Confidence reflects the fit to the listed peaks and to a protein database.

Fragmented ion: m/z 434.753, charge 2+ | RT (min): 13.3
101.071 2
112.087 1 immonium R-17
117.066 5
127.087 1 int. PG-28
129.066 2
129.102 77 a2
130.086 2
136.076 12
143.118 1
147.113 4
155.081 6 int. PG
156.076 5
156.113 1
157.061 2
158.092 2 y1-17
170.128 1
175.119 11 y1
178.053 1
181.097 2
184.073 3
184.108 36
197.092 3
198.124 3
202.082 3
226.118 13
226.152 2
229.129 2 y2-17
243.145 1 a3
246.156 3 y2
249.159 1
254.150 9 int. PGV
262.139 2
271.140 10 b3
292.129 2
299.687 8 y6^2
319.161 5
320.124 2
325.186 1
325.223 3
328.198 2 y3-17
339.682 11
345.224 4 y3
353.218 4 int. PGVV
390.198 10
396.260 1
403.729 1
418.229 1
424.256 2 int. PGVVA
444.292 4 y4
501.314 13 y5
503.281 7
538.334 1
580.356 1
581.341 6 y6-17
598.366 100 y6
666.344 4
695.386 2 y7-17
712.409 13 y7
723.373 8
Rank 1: GVNPGVVAR - confident
PTMs: none
Elemental formula: C37H65N13O11
Calculated monoisotopic mass: 867.4926 Da
Intensity explained: 62%
Backbone bonds with an ion: 7 of 8
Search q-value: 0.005
Measured neutral mass: 867.491 Da
Order not shown by the fragments: G1-V2

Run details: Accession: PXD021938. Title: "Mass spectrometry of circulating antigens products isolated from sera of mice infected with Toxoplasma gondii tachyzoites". Protease: trypsin. Run on Q Exactive HF.